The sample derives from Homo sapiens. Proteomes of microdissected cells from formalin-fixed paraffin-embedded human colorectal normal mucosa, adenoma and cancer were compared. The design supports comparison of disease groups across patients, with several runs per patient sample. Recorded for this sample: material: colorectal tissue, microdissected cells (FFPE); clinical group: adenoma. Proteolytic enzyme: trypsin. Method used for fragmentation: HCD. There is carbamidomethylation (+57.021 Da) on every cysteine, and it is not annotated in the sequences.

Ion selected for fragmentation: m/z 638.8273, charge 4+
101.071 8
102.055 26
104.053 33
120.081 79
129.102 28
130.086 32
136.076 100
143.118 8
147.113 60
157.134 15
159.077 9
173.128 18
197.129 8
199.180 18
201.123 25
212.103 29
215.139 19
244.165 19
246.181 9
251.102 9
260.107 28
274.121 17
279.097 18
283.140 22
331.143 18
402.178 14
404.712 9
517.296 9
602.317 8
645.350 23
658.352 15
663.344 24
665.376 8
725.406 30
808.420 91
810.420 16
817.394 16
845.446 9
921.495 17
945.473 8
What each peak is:
ion	m/z
a2	101.071
imm. E	102.055
imm. M	104.053
y1-H2O	129.102
y1-NH3	130.086
imm. Y	136.076
y1	147.113
int. SL-CO	173.128
int. SL	201.123
int. PN	212.103
b3	260.107
int. MAA	274.121
int. PNA	283.140
b4	331.143
b5	402.178
y6²⁺	404.712
y4	517.296
y10²⁺	602.317
y5	645.350
int. PHSLLD	663.344
y6	808.420
y7	921.495
b19-H2O²⁺	945.473
First choice: AGMAAVADPHSLLDPNAIYQELQK, probability 90%
Monoisotopic mass: 2551.2741 Da
Share of listed intensity explained: 68%
Cleavages seen: 9 of 23
Taxon: Homo sapiens
Precursor neutral mass: 2551.280 Da